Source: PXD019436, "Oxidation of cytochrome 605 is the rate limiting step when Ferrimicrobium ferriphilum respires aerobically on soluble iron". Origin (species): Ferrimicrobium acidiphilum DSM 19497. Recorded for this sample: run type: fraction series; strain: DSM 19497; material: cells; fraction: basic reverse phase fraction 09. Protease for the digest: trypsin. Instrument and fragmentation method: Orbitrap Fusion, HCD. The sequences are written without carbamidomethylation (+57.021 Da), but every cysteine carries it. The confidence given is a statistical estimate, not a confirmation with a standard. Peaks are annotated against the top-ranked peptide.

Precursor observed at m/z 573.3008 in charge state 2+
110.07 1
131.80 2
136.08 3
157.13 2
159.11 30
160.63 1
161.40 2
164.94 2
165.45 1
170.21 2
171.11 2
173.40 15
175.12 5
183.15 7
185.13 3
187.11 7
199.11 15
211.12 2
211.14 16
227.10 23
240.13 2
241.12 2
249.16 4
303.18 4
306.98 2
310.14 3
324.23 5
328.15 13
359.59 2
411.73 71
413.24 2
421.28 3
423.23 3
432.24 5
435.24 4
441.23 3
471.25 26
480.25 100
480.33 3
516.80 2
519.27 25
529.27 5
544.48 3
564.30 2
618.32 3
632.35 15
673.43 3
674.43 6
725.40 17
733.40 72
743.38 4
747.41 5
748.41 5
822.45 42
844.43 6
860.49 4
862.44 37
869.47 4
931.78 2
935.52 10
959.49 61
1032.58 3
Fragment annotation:
159.11 → a2
175.12 → y1
187.11 → b2
199.11 → internal PE-CO
227.10 → internal PE
310.14 → internal PET-H2O
328.15 → internal PET
432.24 → y3
441.23 → internal PETI
471.25 → y8-H2O++
480.25 → y8++
519.27 → y4
632.35 → y5
733.40 → y6
844.43 → y7-H2O
862.44 → y7
959.49 → y8
Ranking:
1) SVPETISWAR	confident
Modified residues: none
Chemical formula: C51H80N14O16
Monoisotopic mass: 1144.5877 Da
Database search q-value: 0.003
Protein: Transaldolase (tal, A0A0D8FYC5)
Taxon: Ferrimicrobium acidiphilum
Specificity: one end was not made by the enzyme
Order taken from the database: S1-V2, W8-A9